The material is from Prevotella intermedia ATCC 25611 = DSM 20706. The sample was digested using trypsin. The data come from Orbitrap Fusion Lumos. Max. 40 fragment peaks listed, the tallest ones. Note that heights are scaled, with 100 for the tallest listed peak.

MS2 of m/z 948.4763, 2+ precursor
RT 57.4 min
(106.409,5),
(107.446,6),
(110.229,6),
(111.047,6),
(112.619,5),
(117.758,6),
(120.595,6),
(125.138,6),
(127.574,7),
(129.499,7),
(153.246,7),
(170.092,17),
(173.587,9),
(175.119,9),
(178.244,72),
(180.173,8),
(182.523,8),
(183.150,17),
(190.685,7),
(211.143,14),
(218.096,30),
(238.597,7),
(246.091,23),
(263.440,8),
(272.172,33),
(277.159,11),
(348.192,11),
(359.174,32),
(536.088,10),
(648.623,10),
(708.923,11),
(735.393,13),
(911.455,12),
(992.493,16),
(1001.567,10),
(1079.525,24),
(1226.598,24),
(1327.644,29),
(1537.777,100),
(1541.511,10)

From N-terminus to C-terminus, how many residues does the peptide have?
15 residues in total.

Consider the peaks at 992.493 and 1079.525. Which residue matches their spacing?
The match is serine (S): gap 87.032, residue mass 87.032.

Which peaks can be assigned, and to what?
y_1 = 175.12, y_5 = 735.39, y_7 = 992.49, y_8 = 1079.53, y_9 = 1226.60, y_10 = 1327.64, y_12 = 1537.78, b_2 = 246.09, b_3 = 359.17, a_2 = 218.10, internal LP-CO = 183.15, internal LP = 211.14

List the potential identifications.
NMLPLTFSEQFLWNR
Confidence in the match: 99%
Alternative assignments: nothing close

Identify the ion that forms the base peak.
The peak at m/z 1537.777 comes from y_12, that is, the last 12 residues (PLTFSEQFLWNR), charge 1+.

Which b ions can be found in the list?
b2 and b3.

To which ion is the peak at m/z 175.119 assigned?
m/z 175.119 is y_1: the last residue (R), charge 1+.

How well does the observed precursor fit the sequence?
The calculated m/z comes out at 948.4773, for an error of -1.0 ppm.